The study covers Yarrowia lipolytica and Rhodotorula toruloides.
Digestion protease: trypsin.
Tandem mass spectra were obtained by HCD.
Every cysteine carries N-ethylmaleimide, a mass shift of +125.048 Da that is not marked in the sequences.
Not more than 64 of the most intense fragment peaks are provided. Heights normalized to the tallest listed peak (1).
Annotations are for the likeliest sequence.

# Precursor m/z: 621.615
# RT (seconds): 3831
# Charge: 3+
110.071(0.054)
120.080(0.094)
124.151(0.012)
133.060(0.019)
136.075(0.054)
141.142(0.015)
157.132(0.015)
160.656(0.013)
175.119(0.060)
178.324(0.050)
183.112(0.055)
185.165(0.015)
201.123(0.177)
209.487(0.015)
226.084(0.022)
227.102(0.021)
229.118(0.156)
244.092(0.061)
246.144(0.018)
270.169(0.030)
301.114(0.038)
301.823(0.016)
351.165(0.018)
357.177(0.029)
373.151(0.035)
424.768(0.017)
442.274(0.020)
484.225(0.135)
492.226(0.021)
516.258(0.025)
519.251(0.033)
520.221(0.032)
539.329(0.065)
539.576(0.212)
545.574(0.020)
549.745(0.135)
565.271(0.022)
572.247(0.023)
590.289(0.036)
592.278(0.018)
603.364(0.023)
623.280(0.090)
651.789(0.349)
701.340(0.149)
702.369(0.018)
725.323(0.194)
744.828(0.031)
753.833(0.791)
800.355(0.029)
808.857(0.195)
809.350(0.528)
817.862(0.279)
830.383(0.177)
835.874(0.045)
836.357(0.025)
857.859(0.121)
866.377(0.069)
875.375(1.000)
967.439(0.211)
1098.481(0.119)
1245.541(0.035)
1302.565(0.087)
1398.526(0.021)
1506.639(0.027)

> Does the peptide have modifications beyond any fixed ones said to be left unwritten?
Nope.

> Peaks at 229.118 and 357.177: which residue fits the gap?
The spacing comes out at 128.059. That corresponds to glutamine (Q), residue mass 128.059.

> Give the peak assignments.
immonium H (110.071), immonium F (120.080), y1 (175.119), a2 (201.123), b2 (229.118), internal DQ (244.092), internal DQG (301.114), b3 (357.177), y7²⁺ (484.225), y3 (516.258), y13³⁺ (545.574), y8²⁺ (549.745), y9²⁺ (623.280), y10²⁺ (651.789), y5 (701.340), y11²⁺ (725.323), y12-H2O²⁺ (744.828), y12²⁺ (753.833), y13-H2O²⁺ (808.857), y13-NH3²⁺ (809.350), y13²⁺ (817.862), y6 (830.383), b14-NH3²⁺ (836.357), y14-H2O²⁺ (866.377), y14²⁺ (875.375), y7 (967.439), y8 (1098.481), y9 (1245.541), y10 (1302.565)

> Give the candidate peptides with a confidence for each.
* IDQGFGFMHEGQCIR, probability 0.99